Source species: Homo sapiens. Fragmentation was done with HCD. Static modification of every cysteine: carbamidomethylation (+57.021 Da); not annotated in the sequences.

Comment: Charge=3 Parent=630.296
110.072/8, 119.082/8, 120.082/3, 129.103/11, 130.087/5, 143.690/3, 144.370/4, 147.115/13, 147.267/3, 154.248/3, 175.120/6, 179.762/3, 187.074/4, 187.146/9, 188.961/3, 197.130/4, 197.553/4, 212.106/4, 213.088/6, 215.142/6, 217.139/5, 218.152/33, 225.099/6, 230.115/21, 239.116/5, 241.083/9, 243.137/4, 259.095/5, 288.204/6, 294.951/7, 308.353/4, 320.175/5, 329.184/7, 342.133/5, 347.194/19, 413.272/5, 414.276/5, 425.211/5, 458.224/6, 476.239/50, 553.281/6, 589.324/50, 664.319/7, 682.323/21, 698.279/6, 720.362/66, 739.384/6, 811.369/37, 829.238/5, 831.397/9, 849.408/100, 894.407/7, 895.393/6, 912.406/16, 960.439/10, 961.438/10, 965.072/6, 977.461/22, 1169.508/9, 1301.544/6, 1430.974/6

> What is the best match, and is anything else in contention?
ISHSQEETQEMLEEAK 99%

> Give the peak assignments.
| m/z | ion |
|---|---|
| 147.115 | y1 |
| 218.152 | y2 |
| 347.194 | y3 |
| 476.239 | y4 |
| 589.324 | y5 |
| 720.362 | y6 |
| 849.408 | y7 |
| 977.461 | y8 |
| 425.211 | b4 |
| 553.281 | b5 |
| 682.323 | b6 |
| 811.369 | b7 |
| 912.406 | b8 |
| 1169.508 | b10 |
| 129.103 | y1-H2O |
| 130.087 | y1-NH3 |
| 329.184 | y3-H2O |
| 458.224 | y4-H2O |
| 831.397 | y7-H2O |
| 960.439 | y8-NH3 |
| 320.175 | b3-H2O |
| 664.319 | b6-H2O |
| 894.407 | b8-H2O |
| 895.393 | b8-NH3 |
| 212.106 | TQ-H2O internal |
| 215.142 | LE-CO internal |
| 225.099 | SH internal |
| 230.115 | TQ internal |
| 241.083 | EE-H2O internal |
| 243.137 | LE internal |
| 259.095 | EE internal |
| 110.072 | H immonium |
| 961.438 | y8-NH3 M+1 |

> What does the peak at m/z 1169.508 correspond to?
The peak at m/z 1169.508 is assigned to b10, which represents the first 10 residues (ISHSQEETQE), charge 1+.

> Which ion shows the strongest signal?
m/z 849.408 represents y7, namely the last 7 residues (EMLEEAK), charge 1+.

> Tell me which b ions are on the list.
b4, b5, b6, b7, b8 and b10.